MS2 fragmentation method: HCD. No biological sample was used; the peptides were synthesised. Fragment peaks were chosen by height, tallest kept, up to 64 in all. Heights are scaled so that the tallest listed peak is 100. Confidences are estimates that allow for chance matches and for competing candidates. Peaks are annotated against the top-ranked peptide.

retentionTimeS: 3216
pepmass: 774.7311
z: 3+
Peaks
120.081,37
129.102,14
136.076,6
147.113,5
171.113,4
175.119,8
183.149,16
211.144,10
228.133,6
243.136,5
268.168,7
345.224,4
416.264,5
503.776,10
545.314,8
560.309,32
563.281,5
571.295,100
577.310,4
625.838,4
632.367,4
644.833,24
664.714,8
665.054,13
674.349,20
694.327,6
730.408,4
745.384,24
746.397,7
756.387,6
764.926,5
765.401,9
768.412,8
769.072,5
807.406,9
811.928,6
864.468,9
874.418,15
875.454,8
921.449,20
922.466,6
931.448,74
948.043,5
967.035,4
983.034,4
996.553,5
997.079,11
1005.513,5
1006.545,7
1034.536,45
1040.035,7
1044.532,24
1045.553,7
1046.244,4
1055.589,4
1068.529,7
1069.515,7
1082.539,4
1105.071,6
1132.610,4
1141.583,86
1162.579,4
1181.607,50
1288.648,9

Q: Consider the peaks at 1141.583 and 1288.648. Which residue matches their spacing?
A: A difference of 147.065 is observed; it matches phenylalanine (F), residue mass 147.068.

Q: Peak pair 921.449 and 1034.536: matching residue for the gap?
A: Here the gap is 113.087, a match for leucine or isoleucine (L/I) with its residue mass of 113.084.

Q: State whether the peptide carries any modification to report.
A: No, none to report.

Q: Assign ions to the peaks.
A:
175.119	y1
345.224	y3
416.264	y4
545.314	y5
674.349	y6
745.384	y7
874.418	y8
931.448	y9
1044.532	y10
1141.583	y11
571.295	y11²⁺
1288.648	y12
644.833	y12²⁺
864.468	y17²⁺
694.327	b6
807.406	b7
921.449	b9
1034.536	b10
1181.607	b11
1006.545	a10
171.113	internal-LG
183.149	internal-PL-CO
211.144	internal-PL
228.133	internal-LGG
268.168	internal-PLG
120.081	imm F
136.076	imm Y

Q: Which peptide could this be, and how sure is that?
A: MKGDYVLGGLFPLGEAEEAGLR (confident, 99%)

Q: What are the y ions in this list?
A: y1, y3, y4, y5, y6, y7, y8, y9, y10, y11, y12 and y17.

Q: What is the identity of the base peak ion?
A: You are looking at y11²⁺ at m/z 571.295, which corresponds to the last 11 residues (PLGEAEEAGLR), charge 2+.

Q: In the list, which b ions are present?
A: b6, b7, b9, b10 and b11.